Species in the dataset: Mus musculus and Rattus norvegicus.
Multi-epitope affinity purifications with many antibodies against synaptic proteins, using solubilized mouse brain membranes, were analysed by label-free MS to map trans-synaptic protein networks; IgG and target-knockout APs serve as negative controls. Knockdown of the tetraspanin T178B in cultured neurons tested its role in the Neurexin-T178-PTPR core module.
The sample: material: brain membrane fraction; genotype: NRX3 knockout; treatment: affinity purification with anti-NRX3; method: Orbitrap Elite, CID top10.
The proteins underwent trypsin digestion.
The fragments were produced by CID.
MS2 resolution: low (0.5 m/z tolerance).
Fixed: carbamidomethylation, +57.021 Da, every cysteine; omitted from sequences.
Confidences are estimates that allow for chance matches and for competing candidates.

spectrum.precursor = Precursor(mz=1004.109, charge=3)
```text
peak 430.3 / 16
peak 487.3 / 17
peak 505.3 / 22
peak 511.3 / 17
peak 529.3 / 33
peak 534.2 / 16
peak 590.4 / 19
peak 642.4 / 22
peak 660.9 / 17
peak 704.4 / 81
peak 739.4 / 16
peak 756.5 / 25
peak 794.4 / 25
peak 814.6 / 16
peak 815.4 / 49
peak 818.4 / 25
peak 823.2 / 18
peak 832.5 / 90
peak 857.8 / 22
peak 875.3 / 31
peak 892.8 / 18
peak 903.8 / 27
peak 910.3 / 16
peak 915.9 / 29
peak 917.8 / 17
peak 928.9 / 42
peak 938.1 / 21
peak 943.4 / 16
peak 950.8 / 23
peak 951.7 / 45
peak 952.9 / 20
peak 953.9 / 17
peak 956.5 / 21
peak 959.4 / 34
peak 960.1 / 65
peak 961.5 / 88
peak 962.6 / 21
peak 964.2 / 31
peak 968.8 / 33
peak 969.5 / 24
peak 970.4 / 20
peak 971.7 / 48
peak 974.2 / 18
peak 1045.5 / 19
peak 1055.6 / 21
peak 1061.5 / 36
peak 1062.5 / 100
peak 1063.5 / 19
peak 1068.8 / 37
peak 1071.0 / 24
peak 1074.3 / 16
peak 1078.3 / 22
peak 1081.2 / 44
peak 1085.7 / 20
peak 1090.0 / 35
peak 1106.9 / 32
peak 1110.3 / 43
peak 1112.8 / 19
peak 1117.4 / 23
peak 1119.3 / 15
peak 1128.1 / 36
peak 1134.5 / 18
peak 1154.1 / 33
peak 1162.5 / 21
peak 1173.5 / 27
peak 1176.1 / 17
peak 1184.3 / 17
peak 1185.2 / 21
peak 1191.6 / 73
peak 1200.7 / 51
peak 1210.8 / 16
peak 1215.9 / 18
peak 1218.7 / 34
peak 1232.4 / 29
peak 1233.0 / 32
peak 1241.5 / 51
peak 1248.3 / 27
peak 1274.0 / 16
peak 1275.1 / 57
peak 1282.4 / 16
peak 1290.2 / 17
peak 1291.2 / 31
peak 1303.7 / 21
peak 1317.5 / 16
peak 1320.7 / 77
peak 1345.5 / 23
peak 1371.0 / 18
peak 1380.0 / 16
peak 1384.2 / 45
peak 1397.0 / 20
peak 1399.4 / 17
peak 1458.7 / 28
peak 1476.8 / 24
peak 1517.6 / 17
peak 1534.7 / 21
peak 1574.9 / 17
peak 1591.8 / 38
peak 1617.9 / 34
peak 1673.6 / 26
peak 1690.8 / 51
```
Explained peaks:
y5: 590.4
y6: 704.4
y7: 832.5
y8: 961.5
y9: 1062.5
y10: 1191.6
y11: 1320.7
y11^2: 660.9
y13: 1534.7
y18^2: 1071.0
y19^2: 1128.1
y20^2: 1185.2
y21^2: 1241.5
y22^2: 1291.2
y23^2: 1384.2
b4: 430.3
b5: 529.3
b6: 642.4
b7: 756.5
b10: 1055.6
b11: 1218.7
b13: 1476.8
b14: 1591.8
b15: 1690.8
b19^2: 1090.0
b20^2: 1154.1
b22^2: 1275.1
y9-NH3: 1045.5
b11-H2O: 1200.7
b13-H2O: 1458.7
b19-H2O^2: 1081.2
y8 isotope: 962.6
y9 isotope: 1063.5
Matches:
1. TAAWVLNNGQYEEDVEETEQNQDEAK (0.99)
PTMs: none
Chemical formula: C126H188N34O52
Monoisotopic mass: 3009.3112 Da
Precursor neutral mass: 3009.305 Da
Stretches of unproven order: T1-A3, G9-Q10, D23-K26